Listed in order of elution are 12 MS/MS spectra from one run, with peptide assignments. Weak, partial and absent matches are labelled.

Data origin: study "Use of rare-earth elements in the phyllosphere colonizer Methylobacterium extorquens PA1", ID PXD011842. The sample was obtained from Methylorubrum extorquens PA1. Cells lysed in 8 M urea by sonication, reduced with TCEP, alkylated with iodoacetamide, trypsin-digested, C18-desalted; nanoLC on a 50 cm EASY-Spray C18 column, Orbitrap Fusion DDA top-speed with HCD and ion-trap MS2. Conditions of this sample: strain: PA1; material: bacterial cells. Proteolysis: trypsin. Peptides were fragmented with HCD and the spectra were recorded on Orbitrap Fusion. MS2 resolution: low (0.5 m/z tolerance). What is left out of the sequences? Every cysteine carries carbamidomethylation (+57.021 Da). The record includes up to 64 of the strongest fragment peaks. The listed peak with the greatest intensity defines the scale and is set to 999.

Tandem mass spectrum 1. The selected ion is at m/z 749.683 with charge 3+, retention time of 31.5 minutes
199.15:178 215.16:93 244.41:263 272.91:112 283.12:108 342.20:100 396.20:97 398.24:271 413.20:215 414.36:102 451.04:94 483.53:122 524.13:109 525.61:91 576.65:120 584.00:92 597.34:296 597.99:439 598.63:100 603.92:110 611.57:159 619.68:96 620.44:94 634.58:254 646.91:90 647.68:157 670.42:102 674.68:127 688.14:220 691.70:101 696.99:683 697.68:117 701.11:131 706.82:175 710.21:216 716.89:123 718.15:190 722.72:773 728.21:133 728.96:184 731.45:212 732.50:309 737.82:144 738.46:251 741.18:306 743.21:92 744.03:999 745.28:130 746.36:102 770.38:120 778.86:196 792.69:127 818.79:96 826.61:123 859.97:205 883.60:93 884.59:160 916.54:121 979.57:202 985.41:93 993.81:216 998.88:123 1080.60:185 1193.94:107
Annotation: 710.21 [y12(2+)], 778.86 [y13(2+)], 859.97 [y14(2+)], 916.54 [y15(2+)], 611.57 [y15(3+)], 706.82 [y18(3+)], 718.15 [b12(2+)], 283.12 [b3-18], 744.03 [p-18(3+)]
Putative IDs:
1) EGNDLYHEM[Oxidation]IESNVNKNPK 90%
Bond coverage: 6 of 18

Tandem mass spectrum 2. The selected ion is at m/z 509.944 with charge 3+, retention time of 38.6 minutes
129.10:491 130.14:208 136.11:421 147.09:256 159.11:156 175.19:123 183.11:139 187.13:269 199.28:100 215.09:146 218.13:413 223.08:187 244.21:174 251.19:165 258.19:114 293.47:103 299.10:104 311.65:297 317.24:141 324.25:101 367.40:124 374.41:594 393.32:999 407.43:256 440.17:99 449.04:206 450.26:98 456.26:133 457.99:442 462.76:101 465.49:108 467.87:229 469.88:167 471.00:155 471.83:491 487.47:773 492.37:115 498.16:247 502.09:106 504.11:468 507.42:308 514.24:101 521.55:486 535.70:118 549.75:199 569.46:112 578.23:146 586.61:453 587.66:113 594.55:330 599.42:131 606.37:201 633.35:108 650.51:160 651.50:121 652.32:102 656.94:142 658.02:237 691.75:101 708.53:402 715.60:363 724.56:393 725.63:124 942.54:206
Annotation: 147.09 [y1], 218.13 [y2], 317.24 [y3], 374.41 [y4], 487.47 [y5], 586.61 [y6], 715.60 [y7], 440.17 [y8(2+)], 656.94 [y11(2+)], 650.51 [b5], 407.43 [b6(2+)], 942.54 [b7], 471.83 [b7(2+)], 578.23 [b9(2+)], 606.37 [b10(2+)], 691.75 [b12(2+)], 129.10 [y1-18], 199.28 [b2-17], 633.35 [b5-17], 244.21 [b4(2+) or y5(2+)], 521.55 [y9(2+) or b8(2+)], 504.11 [p-18(3+)], 136.11 [Y immonium], 587.66 [y6 iso1]
Putative IDs:
1) SKRDYYEVLGVAK 99%
Bond coverage: 9 of 12

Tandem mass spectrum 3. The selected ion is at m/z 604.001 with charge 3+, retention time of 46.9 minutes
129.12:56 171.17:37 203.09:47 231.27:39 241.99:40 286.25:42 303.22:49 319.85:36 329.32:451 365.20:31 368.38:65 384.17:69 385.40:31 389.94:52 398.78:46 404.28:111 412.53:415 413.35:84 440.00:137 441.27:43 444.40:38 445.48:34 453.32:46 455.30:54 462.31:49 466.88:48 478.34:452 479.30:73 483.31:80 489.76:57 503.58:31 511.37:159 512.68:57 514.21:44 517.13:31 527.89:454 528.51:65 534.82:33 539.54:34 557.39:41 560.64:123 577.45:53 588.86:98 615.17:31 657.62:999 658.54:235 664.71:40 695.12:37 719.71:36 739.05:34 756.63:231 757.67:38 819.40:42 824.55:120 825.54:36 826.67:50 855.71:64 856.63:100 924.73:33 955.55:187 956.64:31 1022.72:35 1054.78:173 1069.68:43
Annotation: 503.58 [y5], 560.64 [y6], 657.62 [y7], 329.32 [y7(2+)], 756.63 [y8], 855.71 [y9], 824.55 [b8], 955.55 [b9], 478.34 [b9(2+)], 1054.78 [b10], 527.89 [b10(2+)], 577.45 [b11(2+)], 658.54 [y7 iso1], 757.67 [y8 iso1], 825.54 [b8 iso1], 956.64 [b9 iso1]
Putative IDs:
1) KVHDSVSAMVVPGSGLVK 90%
Bond coverage: 6 of 17

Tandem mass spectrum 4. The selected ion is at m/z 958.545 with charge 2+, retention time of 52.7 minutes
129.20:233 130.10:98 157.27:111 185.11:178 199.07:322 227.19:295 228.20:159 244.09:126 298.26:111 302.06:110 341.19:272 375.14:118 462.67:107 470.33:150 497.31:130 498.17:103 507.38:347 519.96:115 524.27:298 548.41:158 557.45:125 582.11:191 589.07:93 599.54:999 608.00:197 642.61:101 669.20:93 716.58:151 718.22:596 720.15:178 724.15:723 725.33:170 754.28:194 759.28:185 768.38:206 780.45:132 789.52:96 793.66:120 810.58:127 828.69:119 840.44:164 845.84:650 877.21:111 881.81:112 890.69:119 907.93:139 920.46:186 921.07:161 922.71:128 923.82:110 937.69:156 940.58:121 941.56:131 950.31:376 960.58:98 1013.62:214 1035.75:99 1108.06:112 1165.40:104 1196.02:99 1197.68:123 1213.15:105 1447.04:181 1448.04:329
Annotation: 922.71 [y8], 1035.75 [y9], 1447.04 [y14], 724.15 [y14(2+)], 845.84 [y16(2+)], 227.19 [b2], 341.19 [b3], 470.33 [b4], 810.58 [b8], 129.20 [y1-18], 199.07 [a2]
Putative IDs:
1) IINEPTAAALAYGLDKKK 90%
Bond coverage: 6 of 17

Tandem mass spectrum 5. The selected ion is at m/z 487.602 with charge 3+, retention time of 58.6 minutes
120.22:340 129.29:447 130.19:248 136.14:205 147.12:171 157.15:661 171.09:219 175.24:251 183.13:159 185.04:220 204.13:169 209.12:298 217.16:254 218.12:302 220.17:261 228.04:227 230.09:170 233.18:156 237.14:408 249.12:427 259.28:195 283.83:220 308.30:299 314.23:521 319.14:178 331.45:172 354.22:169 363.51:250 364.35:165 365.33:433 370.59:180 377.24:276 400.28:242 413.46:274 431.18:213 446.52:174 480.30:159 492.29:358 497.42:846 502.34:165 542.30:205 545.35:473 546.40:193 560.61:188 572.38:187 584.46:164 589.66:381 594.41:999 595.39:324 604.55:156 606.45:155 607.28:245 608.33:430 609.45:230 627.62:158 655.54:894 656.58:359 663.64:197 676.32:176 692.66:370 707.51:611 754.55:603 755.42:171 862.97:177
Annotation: 147.12 [y1], 218.12 [y2], 365.33 [y3], 480.30 [y4], 594.41 [y5], 707.51 [y6], 354.22 [y6(2+)], 589.66 [y10(2+)], 492.29 [b5], 655.54 [b6], 754.55 [b7], 129.29 [y1-18], 157.15 [a2], 120.22 [F immonium], 136.14 [Y immonium], 595.39 [y5 iso1], 656.58 [b6 iso1], 755.42 [b7 iso1]
Putative IDs:
1) ALVHAYVLNDFAK 99%
Bond coverage: 9 of 12

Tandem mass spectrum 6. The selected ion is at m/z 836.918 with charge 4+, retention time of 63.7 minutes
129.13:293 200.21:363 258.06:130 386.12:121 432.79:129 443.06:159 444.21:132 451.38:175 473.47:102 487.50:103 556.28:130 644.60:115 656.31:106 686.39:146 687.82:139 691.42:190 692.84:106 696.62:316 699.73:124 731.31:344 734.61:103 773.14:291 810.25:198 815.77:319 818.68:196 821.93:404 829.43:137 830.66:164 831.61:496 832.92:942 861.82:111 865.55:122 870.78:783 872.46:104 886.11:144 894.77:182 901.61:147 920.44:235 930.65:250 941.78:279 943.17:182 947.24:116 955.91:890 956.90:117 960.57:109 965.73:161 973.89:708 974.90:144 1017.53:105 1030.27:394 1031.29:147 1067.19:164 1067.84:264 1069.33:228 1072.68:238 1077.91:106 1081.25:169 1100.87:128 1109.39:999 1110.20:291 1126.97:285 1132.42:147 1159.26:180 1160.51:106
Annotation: 894.77 [y16(2+)], 973.89 [y18(2+)], 1030.27 [y19(2+)], 1109.39 [y21(2+)], 815.77 [y23(3+)], 386.12 [b4], 731.31 [b7], 901.61 [b9], 451.38 [b9(2+)], 129.13 [y1-18], 258.06 [y2-17], 200.21 [a2], 473.47 [y8(2+) or b5]
Putative IDs:
1) KVASSEEVAQVGTISANGDKEIGEM[Oxidation]IAHAMQK 45%
2) KVASSEEVAQVGTISANGDKEIGEMIAHAM[Oxidation]QK 40%

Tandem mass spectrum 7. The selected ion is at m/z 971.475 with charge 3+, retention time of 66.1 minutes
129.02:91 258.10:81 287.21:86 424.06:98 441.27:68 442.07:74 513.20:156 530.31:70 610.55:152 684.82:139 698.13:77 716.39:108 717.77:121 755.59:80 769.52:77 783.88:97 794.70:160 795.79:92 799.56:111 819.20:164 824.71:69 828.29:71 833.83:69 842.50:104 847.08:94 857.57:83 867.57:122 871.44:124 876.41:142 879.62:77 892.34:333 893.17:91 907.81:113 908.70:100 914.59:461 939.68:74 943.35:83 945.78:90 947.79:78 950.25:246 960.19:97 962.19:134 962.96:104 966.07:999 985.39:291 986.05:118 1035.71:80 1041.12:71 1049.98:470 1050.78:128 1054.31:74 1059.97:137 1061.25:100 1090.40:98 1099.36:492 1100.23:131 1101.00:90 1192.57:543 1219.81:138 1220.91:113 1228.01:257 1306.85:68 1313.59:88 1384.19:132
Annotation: 1035.71 [y9], 1219.81 [y11], 610.55 [y11(2+)], 1306.85 [y12], 799.56 [y14(2+)], 892.34 [y16(2+)], 985.39 [y18(2+)], 1049.98 [y19(2+)], 1099.36 [y20(2+)], 1192.57 [y21(2+)], 1228.01 [y22(2+)], 1313.59 [y24(2+)], 876.41 [y24(3+)], 914.59 [y25(3+)], 287.21 [b3], 530.31 [b6], 716.39 [b7], 939.68 [b18(2+)], 1059.97 [b20(2+)], 842.50 [b24(3+)], 129.02 [y1-18], 258.10 [y2-17], 441.27 [b5-18], 442.07 [b5-17], 513.20 [b6-17], 698.13 [b7-18], 1220.91 [y11 iso1]
Putative IDs:
1) GDNGDAWVEADGKKYSPSQISAFTLQK 99%
Bond coverage: 14 of 26

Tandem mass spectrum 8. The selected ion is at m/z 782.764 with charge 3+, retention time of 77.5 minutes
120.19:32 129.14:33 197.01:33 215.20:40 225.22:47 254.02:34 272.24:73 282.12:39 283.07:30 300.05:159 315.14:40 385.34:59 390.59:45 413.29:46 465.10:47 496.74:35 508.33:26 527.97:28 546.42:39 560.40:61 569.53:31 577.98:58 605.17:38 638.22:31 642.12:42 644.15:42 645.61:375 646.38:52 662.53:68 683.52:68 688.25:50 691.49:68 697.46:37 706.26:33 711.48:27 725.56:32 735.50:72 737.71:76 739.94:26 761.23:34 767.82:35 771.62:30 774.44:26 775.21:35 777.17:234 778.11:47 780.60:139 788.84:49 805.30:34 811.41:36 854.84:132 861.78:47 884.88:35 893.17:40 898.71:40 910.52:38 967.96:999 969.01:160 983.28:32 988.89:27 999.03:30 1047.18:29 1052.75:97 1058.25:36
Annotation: 683.52 [y7], 780.60 [y8], 737.71 [y14(2+)], 854.84 [y16(2+)], 967.96 [y18(2+)], 645.61 [y18(3+)], 1052.75 [y20(2+)], 300.05 [b3], 413.29 [b4], 225.22 [b2-18], 215.20 [a2], 272.24 [a3], 777.17 [p-18(3+)], 120.19 [F immonium]
Putative IDs:
1) ELGLPESFVGRHPFPGPGLAIR 90%
Bond coverage: 7 of 21

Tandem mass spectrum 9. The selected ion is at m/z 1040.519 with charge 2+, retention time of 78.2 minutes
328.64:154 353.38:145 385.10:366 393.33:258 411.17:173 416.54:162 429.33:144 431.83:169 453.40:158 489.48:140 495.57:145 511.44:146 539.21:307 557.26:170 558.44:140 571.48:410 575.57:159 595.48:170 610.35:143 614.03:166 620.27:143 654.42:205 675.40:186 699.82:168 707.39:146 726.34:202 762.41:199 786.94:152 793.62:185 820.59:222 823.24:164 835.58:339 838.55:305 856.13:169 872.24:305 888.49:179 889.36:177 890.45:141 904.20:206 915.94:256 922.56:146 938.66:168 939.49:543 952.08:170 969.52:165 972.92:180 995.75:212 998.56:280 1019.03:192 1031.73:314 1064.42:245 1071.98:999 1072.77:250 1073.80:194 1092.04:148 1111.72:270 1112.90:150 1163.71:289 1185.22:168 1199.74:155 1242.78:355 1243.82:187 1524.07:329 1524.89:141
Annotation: 489.48 [y5], 835.58 [y9], 998.56 [y10], 1111.72 [y11], 1242.78 [y12], 1524.07 [y15], 557.26 [b6], 654.42 [b7], 838.55 [b9], 969.52 [b10], 707.39 [b8-18], 1031.73 [p-18(2+)], 1112.90 [y11 iso1], 1243.82 [y12 iso1], 1524.89 [y15 iso1]
Putative IDs:
1) ATGPDDPALMIYTSGTTGLAK 90%
Bond coverage: 7 of 20

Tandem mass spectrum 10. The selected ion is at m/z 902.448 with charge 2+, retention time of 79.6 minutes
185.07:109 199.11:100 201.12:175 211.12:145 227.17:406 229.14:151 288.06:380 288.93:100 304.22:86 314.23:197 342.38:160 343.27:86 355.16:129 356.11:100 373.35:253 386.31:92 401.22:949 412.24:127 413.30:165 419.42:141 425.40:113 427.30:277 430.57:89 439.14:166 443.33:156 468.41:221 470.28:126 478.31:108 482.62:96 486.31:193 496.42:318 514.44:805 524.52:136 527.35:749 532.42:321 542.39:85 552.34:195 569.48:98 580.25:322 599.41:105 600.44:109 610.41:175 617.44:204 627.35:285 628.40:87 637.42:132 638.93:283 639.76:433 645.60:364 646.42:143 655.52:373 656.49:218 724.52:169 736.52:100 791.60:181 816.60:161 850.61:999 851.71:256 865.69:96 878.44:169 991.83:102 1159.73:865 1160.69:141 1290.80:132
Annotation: 791.60 [y7], 878.44 [y8], 991.83 [y9], 1159.73 [y11], 580.25 [y11(2+)], 1290.80 [y12], 816.60 [y15(2+)], 288.06 [b3], 401.22 [b4], 514.44 [b5], 645.60 [b6], 627.35 [b6-18], 724.52 [b7-18], 373.35 [a4], 486.31 [a5], 617.44 [a6], 496.42 [b5-18 or y9(2+)], 628.40 [b6-18 iso1], 646.42 [b6 iso1], 1160.69 [y11 iso1]
Putative IDs:
1) ATDILMPALSPTMEEGK 99%
Bond coverage: 8 of 16

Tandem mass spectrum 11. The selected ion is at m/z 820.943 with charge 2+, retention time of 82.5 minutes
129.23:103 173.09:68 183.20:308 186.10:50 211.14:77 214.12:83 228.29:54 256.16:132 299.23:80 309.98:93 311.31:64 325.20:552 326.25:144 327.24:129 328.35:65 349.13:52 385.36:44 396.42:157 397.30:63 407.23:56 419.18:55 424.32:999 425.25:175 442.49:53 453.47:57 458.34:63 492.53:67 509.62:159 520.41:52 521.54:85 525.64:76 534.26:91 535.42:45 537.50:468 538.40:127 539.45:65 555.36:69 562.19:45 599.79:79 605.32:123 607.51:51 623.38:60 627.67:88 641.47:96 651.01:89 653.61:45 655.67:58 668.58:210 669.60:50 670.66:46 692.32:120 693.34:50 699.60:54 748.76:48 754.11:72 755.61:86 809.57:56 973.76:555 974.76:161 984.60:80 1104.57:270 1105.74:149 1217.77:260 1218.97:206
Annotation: 605.32 [y5], 692.32 [y6], 973.76 [y9], 1104.57 [y10], 1217.77 [y11], 211.14 [b2], 325.20 [b3], 424.32 [b4], 537.50 [b5], 668.58 [b6], 129.23 [y1-18], 520.41 [b5-17], 183.20 [a2], 396.42 [a4], 425.25 [b4 iso1], 538.40 [b5 iso1], 669.60 [b6 iso1], 693.34 [y6 iso1], 974.76 [y9 iso1], 1105.74 [y10 iso1], 1218.97 [y11 iso1]
Putative IDs:
1) PINVLMPALSPTMEK 99%
Bond coverage: 7 of 14

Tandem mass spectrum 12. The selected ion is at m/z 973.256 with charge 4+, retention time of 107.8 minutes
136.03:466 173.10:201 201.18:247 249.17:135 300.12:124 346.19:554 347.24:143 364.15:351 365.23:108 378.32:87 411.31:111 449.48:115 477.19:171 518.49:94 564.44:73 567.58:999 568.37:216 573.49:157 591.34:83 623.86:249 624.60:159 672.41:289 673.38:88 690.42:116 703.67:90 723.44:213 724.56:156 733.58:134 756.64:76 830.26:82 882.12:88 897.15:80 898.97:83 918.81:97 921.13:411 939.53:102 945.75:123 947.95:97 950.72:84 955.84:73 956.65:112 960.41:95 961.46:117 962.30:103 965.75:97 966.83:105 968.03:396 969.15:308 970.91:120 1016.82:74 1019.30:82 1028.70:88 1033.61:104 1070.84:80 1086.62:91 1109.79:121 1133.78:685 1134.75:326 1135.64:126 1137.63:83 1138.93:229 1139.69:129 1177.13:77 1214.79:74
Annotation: 347.24 [y3], 723.44 [y7], 1133.78 [y11], 567.58 [y11(2+)], 623.86 [y12(2+)], 1019.30 [y19(2+)], 1109.79 [y31(3+)], 201.18 [b2], 364.15 [b3], 477.19 [b4], 564.44 [b5], 346.19 [b3-18], 173.10 [a2], 136.03 [Y immonium], 365.23 [b3 iso1], 1134.75 [y11 iso1]
Putative IDs:
1) VTYLSATDAETLEAFKLCSMLEGIIPALEPAHALSK 90%
Bond coverage: 9 of 35